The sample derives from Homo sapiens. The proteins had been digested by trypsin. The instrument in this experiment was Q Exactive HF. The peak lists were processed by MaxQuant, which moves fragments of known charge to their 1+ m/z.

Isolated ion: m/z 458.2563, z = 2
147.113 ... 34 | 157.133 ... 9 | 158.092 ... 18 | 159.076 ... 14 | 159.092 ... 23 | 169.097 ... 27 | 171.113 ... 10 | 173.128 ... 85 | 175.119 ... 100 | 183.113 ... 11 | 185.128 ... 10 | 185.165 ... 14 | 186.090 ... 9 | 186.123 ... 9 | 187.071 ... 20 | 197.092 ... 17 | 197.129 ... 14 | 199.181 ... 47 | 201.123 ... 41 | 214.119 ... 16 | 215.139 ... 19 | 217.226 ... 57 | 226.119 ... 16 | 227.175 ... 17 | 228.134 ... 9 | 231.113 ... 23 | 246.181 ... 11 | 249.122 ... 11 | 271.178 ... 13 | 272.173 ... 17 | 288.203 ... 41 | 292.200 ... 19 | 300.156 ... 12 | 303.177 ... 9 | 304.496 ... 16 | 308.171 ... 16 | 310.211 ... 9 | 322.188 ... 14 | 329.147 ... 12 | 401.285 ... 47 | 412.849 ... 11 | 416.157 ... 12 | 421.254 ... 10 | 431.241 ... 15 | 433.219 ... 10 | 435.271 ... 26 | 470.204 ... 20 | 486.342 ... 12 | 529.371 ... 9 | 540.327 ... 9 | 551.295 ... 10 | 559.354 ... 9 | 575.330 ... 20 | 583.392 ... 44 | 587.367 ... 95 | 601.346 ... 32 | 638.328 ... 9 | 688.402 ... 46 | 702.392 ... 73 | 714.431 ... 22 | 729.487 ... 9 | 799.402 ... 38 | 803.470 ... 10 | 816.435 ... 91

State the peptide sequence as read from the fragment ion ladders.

For precursor m/z 458.2563 and charge 2+: neutral mass 914.498 Da.

Series: y; read from: C-terminus; start: water plus a proton (19.018):
y1 175.119: +156.101 = R
y2 288.203: +113.084 = L/I
y3 401.285: +113.082 = L/I
y4 587.367: +186.082 = W
y5 702.392: +115.025 = D
y6 816.435: +114.043 = N
Beyond the last y ion, up to the whole peptide (MH+): 99.07 = V

Start at 1.007 (a proton) and follow the b series from the N-terminus:
b2 214.119: +213.112 = a gap consistent with G + R, or N + V
b3 329.147: +115.028 = D

The sequence assigned to this spectrum is VNDWLLR, and its computed mass is 914.497 Da. The ladders do not distinguish L from I.

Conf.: confident
Identified fragments:
175.12,y1+
587.37,y4+
816.44,y6+
702.39,y5+
401.29,y3+
288.20,y2+
799.40,y6-NH3+
159.09,imm W
158.09,y1-NH3+
197.09,b2-NH3+
214.12,b2+
271.18,y2-NH3+
329.15,b3+
416.16,NDW internal
186.12,a2+